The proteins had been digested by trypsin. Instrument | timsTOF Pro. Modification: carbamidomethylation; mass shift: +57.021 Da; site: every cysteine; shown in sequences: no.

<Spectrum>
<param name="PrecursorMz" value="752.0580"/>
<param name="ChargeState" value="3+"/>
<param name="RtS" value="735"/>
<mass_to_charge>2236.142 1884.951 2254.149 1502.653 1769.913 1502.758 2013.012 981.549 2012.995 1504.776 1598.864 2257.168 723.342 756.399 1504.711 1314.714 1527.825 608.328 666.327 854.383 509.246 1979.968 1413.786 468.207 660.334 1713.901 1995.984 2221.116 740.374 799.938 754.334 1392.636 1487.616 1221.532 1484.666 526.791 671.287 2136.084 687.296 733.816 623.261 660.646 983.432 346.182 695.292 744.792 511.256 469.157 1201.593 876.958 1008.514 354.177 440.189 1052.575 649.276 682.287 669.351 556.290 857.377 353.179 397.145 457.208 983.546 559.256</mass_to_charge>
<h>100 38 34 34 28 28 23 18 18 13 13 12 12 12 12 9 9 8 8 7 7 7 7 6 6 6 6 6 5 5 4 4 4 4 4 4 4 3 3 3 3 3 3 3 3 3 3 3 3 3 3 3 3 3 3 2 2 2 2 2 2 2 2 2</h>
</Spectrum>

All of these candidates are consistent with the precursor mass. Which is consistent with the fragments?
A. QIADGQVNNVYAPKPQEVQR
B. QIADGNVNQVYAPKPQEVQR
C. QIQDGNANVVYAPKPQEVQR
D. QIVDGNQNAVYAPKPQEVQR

Answer: C

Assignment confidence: 99%
Annotation: 756.399 y6, 981.549 y8, 1052.575 y9, 526.791 y9(2+), 608.328 y10(2+), 1314.714 y11, 1413.786 y12, 1527.825 y13, 1598.864 y14, 799.938 y14(2+), 1769.913 y16, 1884.951 y17, 2013.012 y18, 876.958 y16-NH3(2+), 1995.984 y18-NH3, 353.179 b3-NH3, 468.207 b4-NH3, 2254.149 p